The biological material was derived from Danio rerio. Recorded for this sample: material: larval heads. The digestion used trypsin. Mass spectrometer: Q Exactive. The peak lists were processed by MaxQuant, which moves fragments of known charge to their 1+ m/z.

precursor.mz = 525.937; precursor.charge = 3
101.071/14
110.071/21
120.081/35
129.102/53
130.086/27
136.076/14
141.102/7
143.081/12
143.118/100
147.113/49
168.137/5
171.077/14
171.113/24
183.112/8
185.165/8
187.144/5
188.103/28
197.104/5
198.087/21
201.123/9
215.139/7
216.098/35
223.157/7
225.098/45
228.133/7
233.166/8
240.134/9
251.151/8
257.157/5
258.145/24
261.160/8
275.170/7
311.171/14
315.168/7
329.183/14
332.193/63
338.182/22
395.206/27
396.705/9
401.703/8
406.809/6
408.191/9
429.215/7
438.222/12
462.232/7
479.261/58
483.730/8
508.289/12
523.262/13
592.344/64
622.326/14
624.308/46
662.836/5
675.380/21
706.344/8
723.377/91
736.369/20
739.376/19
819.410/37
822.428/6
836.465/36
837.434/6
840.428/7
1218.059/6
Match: AVSHLNNTM(+15.99)LFGQK
Reliability: 99%
Elemental formula: C68H110N20O21S
Theoretical neutral mass: 1574.7875 Da
Explained intensity: 72%
Bond coverage: 12 of 13
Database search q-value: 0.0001
Precursor neutral mass: 1574.789 Da
Matched peaks:
101.071 imm(Q)
110.071 imm(H)
120.081 imm(F)
129.102 y1-H2O
130.086 y1-NH3
143.118 a2
147.113 y1
171.113 b2
188.103 internal-NT-CO
197.104 internal-SH-CO
198.087 internal-NT-H2O
216.098 internal-NT
223.157 internal-HL-CO
225.098 internal-SH
228.133 internal-LN
233.166 internal-LF-CO
240.134 y4(2+)
251.151 internal-HL
258.145 b3
261.160 internal-LF
275.170 y2
315.168 y3-NH3
332.193 y3
338.182 internal-SHL
395.206 b4
462.232 y4-NH3
479.261 y4
483.730 b9-H2O(2+)
508.289 b5
592.344 y5
622.326 b6
675.380 y6-CH4SO
706.344 b13-H2O(2+)
736.369 b7
739.376 y6
819.410 b8-H2O
822.428 y7-H2O
837.434 b8
840.428 y7